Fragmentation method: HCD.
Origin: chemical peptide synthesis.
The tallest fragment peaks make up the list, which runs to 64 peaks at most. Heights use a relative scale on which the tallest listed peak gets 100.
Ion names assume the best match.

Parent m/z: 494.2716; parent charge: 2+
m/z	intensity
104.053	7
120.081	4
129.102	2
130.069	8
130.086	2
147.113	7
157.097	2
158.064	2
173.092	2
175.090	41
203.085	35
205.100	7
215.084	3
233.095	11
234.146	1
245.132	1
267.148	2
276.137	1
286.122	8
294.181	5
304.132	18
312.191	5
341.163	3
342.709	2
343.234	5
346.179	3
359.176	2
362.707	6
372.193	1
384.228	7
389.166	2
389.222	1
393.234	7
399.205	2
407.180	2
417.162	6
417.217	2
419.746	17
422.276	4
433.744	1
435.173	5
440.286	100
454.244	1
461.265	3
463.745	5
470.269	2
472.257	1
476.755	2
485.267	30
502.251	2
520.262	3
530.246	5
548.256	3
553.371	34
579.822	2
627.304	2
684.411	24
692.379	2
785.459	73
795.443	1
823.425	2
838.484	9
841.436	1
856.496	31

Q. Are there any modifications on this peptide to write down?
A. Nope.

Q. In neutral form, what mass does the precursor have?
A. It comes to 986.529 Da, via (m/z − 1.00728) × 2.

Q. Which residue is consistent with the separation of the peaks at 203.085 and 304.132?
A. Taking the difference yields 101.047, in agreement with threonine (T), residue mass 101.048.

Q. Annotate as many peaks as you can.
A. y1 147.113 | y3 343.234 | y4 440.286 | y5 553.371 | y6 684.411 | y6^2 342.709 | y7 785.459 | y7^2 393.234 | y8 856.496 | b2 203.085 | b3 304.132 | b4 435.173 | b5 548.256 | b8 841.436 | y1-H2O 129.102 | y1-NH3 130.086 | y4-H2O 422.276 | y7-H2O^2 384.228 | y8-H2O 838.484 | y8-H2O^2 419.746 | b3-H2O 286.122 | b4-H2O 417.162 | b5-H2O 530.246 | b6-H2O 627.304 | b8-H2O 823.425 | a2 175.090 | a3 276.137 | a4 407.180 | a5 520.262 | parent-H2O^2 485.267 | internal AT 173.092 | internal TM-CO 205.100 | internal TM-H2O 215.084 | internal TM 233.095 | internal MI 245.132 | internal PPV 294.181 | internal TMI 346.179 | internal ATMI 417.217 | immonium M 104.053

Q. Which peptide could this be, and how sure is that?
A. {"MATMIPPVK": "high"}

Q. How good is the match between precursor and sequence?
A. The deviation from the calculated m/z of 494.2719 is -0.7 ppm.

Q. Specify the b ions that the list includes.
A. b2, b3, b4, b5 and b8.